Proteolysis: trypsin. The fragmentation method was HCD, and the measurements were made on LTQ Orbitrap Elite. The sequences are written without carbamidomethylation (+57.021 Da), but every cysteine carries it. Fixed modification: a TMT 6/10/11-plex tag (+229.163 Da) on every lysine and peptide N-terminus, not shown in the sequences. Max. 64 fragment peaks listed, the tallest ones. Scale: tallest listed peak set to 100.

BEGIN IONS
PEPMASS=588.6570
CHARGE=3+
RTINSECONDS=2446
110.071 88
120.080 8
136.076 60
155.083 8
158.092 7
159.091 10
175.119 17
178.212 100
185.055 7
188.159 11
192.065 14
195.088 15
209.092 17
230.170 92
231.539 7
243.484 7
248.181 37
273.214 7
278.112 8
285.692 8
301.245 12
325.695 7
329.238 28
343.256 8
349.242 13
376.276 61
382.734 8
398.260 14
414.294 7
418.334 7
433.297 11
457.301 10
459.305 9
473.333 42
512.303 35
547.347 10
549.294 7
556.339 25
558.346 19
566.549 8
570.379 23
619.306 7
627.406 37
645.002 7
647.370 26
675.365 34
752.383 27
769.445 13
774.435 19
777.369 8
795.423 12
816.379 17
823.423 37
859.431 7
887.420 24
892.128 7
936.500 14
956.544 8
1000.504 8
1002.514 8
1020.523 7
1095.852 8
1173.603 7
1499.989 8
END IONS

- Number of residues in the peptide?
  11 residues.

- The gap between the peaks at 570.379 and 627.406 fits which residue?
  gap=57.027; residue=glycine (G); residue mass=57.021

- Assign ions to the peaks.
  376.276 = y(1) | 473.333 = y(2) | 570.379 = y(3) | 285.692 = y(3)^2 | 627.406 = y(4) | 382.734 = y(5)^2 | 816.379 = b(4) | 887.420 = b(5) | 1000.504 = b(6) | 752.383 = b(4)-64 | 823.423 = b(5)-64 | 936.500 = b(6)-64 | 349.242 = a(1) | 110.071 = imm. H | 120.080 = imm. F | 136.076 = imm. Y | 230.170 = tag ion

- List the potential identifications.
    FM[Oxidation]YEALHGPPK	0.99

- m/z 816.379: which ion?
  For m/z 816.379, the assignment is b(4): the first 4 residues (FMYE), charge 1+.

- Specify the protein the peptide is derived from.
  Adenylosuccinate synthetase isozyme 1 (Adss1, P28650), residues 238 to 248.

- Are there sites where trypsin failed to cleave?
  No, none.

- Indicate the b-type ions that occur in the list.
  b4, b5 and b6.